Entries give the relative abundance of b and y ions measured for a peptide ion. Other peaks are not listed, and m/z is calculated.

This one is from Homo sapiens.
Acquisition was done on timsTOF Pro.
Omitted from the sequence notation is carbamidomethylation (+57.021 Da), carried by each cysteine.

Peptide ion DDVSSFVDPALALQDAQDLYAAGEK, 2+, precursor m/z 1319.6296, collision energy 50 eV
m/z = 333.177, intensity = 100.0, id = y3; m/z = 404.214, intensity = 82.8, id = y4; m/z = 475.251, intensity = 76.2, id = y5; m/z = 231.061, intensity = 72.1, id = b2; m/z = 504.194, intensity = 64.7, id = b5;
m/z = 865.357, intensity = 51.7, id = b8; m/z = 1330.652, intensity = 48.4, id = b13; m/z = 1308.607, intensity = 41.8, id = y12; m/z = 651.262, intensity = 33.6, id = b6; m/z = 750.330, intensity = 29.5, id = b7;
m/z = 638.314, intensity = 28.7, id = y6; m/z = 417.162, intensity = 27.9, id = b4; m/z = 276.155, intensity = 22.9, id = y2; m/z = 330.130, intensity = 22.1, id = b3; m/z = 994.484, intensity = 22.1, id = y9;
m/z = 1458.711, intensity = 22.1, id = b14; m/z = 1217.568, intensity = 18.8, id = b12; m/z = 1180.548, intensity = 16.4, id = y11; m/z = 1605.812, intensity = 10.7, id = y15; m/z = 751.398, intensity = 9.8, id = y7;
m/z = 1033.447, intensity = 9.0, id = b10; m/z = 1065.521, intensity = 9.0, id = y10; m/z = 1492.728, intensity = 9.0, id = y14; m/z = 1146.531, intensity = 8.2, id = b11

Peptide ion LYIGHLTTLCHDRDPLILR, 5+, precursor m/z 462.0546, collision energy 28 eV
m/z = 611.424, intensity = 100.0, id = y5; m/z = 647.838, intensity = 89.0, id = y10(2+); m/z = 567.823, intensity = 70.6, id = y9(2+); m/z = 306.216, intensity = 55.1, id = y5(2+); m/z = 441.780, intensity = 46.3, id = y7(2+);
m/z = 754.904, intensity = 37.5, id = y12(2+); m/z = 805.428, intensity = 37.5, id = y13(2+); m/z = 726.451, intensity = 36.0, id = y6; m/z = 288.203, intensity = 31.6, id = y2; m/z = 499.293, intensity = 27.2, id = y8(2+);
m/z = 704.380, intensity = 22.8, id = y11(2+); m/z = 882.552, intensity = 20.6, id = y7; m/z = 584.319, intensity = 19.1, id = b5; m/z = 861.970, intensity = 19.1, id = y14(2+); m/z = 401.287, intensity = 18.4, id = y3;
m/z = 1012.583, intensity = 16.9, id = b9; m/z = 514.371, intensity = 7.4, id = y4

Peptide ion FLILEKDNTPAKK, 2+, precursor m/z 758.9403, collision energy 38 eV
m/z = 374.244, intensity = 100.0, id = b3; m/z = 901.510, intensity = 82.8, id = y8; m/z = 261.160, intensity = 79.7, id = b2; m/z = 773.415, intensity = 56.2, id = y7; m/z = 616.370, intensity = 54.7, id = b5;
m/z = 973.535, intensity = 46.9, id = b8; m/z = 1030.553, intensity = 32.8, id = y9; m/z = 1256.721, intensity = 32.8, id = y11; m/z = 443.298, intensity = 17.2, id = y4; m/z = 1369.805, intensity = 15.6, id = y12

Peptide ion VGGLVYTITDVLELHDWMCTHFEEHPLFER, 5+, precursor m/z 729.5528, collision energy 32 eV
m/z = 327.203, intensity = 100.0, id = b4; m/z = 602.293, intensity = 81.7, id = y9(2+); m/z = 589.334, intensity = 75.0, id = b6; m/z = 214.119, intensity = 73.3, id = b3; m/z = 670.823, intensity = 51.7, id = y10(2+);
m/z = 451.230, intensity = 41.7, id = y3; m/z = 426.271, intensity = 35.8, id = b5; m/z = 1085.965, intensity = 30.8, id = y16(2+); m/z = 1142.507, intensity = 30.0, id = y17(2+); m/z = 959.922, intensity = 29.2, id = y14(2+);
m/z = 721.347, intensity = 26.7, id = y11(2+); m/z = 956.496, intensity = 25.0, id = b17(2+); m/z = 801.362, intensity = 24.2, id = y12(2+); m/z = 866.882, intensity = 21.7, id = y13(2+); m/z = 1056.511, intensity = 20.8, id = y8;
m/z = 1017.435, intensity = 19.2, id = y15(2+); m/z = 690.382, intensity = 17.5, id = b7; m/z = 661.367, intensity = 9.2, id = y5; m/z = 798.426, intensity = 9.2, id = y6; m/z = 1019.541, intensity = 8.3, id = b10;
m/z = 1118.609, intensity = 8.3, id = b11; m/z = 1207.028, intensity = 8.3, id = y18(2+)

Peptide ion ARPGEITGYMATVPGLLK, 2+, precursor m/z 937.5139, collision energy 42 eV
m/z = 527.355, intensity = 100.0, id = y5; m/z = 626.424, intensity = 65.7, id = y6; m/z = 782.416, intensity = 49.5, id = b8; m/z = 1347.673, intensity = 37.4, id = b13; m/z = 260.197, intensity = 25.2, id = y2;
m/z = 945.479, intensity = 20.2, id = b9

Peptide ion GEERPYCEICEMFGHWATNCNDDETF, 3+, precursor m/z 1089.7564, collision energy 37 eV
m/z = 900.304, intensity = 100.0, id = y7; m/z = 1127.461, intensity = 98.7, id = b18(2+); m/z = 1379.033, intensity = 92.0, id = b22(2+); m/z = 879.850, intensity = 88.0, id = b14(2+); m/z = 712.284, intensity = 84.0, id = b11(2+);
m/z = 783.799, intensity = 82.7, id = y13(2+); m/z = 267.134, intensity = 81.3, id = y2; m/z = 1041.419, intensity = 81.3, id = b16(2+); m/z = 396.177, intensity = 72.0, id = y3; m/z = 1021.404, intensity = 72.0, id = b8;
m/z = 1076.937, intensity = 68.0, id = b17(2+); m/z = 1067.390, intensity = 58.6, id = y17(2+); m/z = 1551.592, intensity = 56.0, id = b25(2+); m/z = 1184.483, intensity = 50.7, id = b19(2+); m/z = 1014.347, intensity = 48.0, id = y8;
m/z = 647.763, intensity = 46.7, id = b10(2+); m/z = 1115.395, intensity = 45.3, id = y9; m/z = 511.203, intensity = 44.0, id = y4; m/z = 851.339, intensity = 44.0, id = b13(2+); m/z = 1501.068, intensity = 38.7, id = b24(2+);
m/z = 472.215, intensity = 33.3, id = b4; m/z = 511.206, intensity = 32.0, id = b8(2+); m/z = 1264.498, intensity = 28.0, id = b20(2+); m/z = 626.230, intensity = 26.7, id = y5; m/z = 1186.432, intensity = 16.0, id = y10;
m/z = 740.273, intensity = 13.3, id = y6; m/z = 1436.546, intensity = 13.3, id = b23(2+)

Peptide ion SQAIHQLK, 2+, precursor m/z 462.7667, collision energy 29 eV
m/z = 525.314, intensity = 100.0, id = y4; m/z = 709.436, intensity = 50.0, id = y6; m/z = 287.135, intensity = 31.2, id = b3; m/z = 638.398, intensity = 30.0, id = y5; m/z = 665.337, intensity = 29.6, id = b6;
m/z = 260.197, intensity = 27.1, id = y2; m/z = 216.098, intensity = 17.5, id = b2; m/z = 388.255, intensity = 17.5, id = y3; m/z = 778.421, intensity = 15.8, id = b7; m/z = 537.278, intensity = 13.7, id = b5

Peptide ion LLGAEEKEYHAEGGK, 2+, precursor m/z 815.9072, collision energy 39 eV
m/z = 284.197, intensity = 100.0, id = b3; m/z = 1018.495, intensity = 82.6, id = y9; m/z = 598.294, intensity = 76.1, id = y6; m/z = 890.400, intensity = 23.9, id = y8; m/z = 1241.616, intensity = 23.9, id = b11

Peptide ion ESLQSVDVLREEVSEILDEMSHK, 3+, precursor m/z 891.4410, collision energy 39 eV
m/z = 1108.049, intensity = 100.0, id = y19(2+); m/z = 972.482, intensity = 58.4, id = y8; m/z = 1064.533, intensity = 54.9, id = y18(2+); m/z = 971.504, intensity = 51.4, id = b9; m/z = 1172.078, intensity = 51.4, id = y20(2+);
m/z = 564.306, intensity = 48.6, id = b10(2+); m/z = 545.257, intensity = 47.9, id = b5; m/z = 458.225, intensity = 42.3, id = b4; m/z = 594.782, intensity = 39.4, id = y10(2+); m/z = 746.314, intensity = 38.7, id = y6;
m/z = 851.409, intensity = 34.5, id = y14(2+); m/z = 1228.620, intensity = 31.7, id = y21(2+); m/z = 693.349, intensity = 31.0, id = b12(2+); m/z = 1014.999, intensity = 31.0, id = y17(2+); m/z = 631.287, intensity = 30.3, id = y5;
m/z = 644.325, intensity = 30.3, id = b6; m/z = 907.951, intensity = 29.6, id = y15(2+); m/z = 644.316, intensity = 26.0, id = y11(2+); m/z = 1101.525, intensity = 19.7, id = y9; m/z = 371.204, intensity = 19.0, id = y3;
m/z = 502.244, intensity = 16.9, id = y4; m/z = 858.420, intensity = 16.9, id = b8; m/z = 1385.691, intensity = 16.9, id = b12; m/z = 850.921, intensity = 16.2, id = b15(2+); m/z = 907.463, intensity = 16.2, id = b16(2+);
m/z = 1188.557, intensity = 16.2, id = y10; m/z = 330.166, intensity = 15.5, id = b3; m/z = 859.398, intensity = 14.1, id = y7; m/z = 551.266, intensity = 8.5, id = y9(2+); m/z = 217.082, intensity = 7.7, id = b2;
m/z = 957.485, intensity = 7.7, id = y16(2+); m/z = 1086.039, intensity = 7.7, id = b19(2+)

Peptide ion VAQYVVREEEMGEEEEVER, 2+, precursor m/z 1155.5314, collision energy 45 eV
m/z = 561.303, intensity = 100.0, id = b5; m/z = 661.315, intensity = 84.1, id = y5; m/z = 299.171, intensity = 65.9, id = b3; m/z = 1074.558, intensity = 50.0, id = b9; m/z = 790.358, intensity = 25.0, id = y6